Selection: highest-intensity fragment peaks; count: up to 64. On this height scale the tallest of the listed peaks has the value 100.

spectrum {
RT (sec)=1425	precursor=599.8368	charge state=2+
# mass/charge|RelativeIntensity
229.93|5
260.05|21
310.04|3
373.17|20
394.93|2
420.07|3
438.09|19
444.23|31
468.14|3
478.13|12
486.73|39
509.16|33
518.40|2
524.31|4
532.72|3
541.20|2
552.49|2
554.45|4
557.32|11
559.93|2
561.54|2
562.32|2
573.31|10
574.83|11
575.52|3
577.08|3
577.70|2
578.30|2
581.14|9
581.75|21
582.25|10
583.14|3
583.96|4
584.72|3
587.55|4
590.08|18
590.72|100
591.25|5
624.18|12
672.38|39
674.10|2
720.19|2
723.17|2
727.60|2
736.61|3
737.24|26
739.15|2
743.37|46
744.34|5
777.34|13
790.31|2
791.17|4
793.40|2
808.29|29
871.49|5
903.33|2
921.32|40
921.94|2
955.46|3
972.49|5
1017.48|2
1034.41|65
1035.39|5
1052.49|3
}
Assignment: EPTQADIALLK
Posterior probability: 99%
Error: -1.2 ppm; Bonds covered: 8 of 10; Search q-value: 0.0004; From protein: Apolipoprotein(a) (LPA, P08519); Position in protein: 1899-1909; Measured neutral mass: 1197.659 Da; Order taken from the database: E1-P2, L10-K11
Ion assignments:
mz,ion
260.05,y(2)
310.04,b(3)-H2O
373.17,y(3)
438.09,b(4)-H2O
444.23,y(4)
486.73,y(9)++
509.16,b(5)-H2O
557.32,y(5)
590.72,parent-H2O++
624.18,b(6)-H2O
672.38,y(6)
737.24,b(7)-H2O
743.37,y(7)
744.34,y(7) isotope
808.29,b(8)-H2O
871.49,y(8)
921.32,b(9)-H2O
955.46,y(9)-NH3
972.49,y(9)
1034.41,b(10)-H2O

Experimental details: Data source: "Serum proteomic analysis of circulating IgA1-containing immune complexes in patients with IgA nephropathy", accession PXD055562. This one is from Homo sapiens. Protease used: trypsin. Spectra were acquired on LTQ Orbitrap Velos. MS2 resolution: low (0.5 m/z tolerance).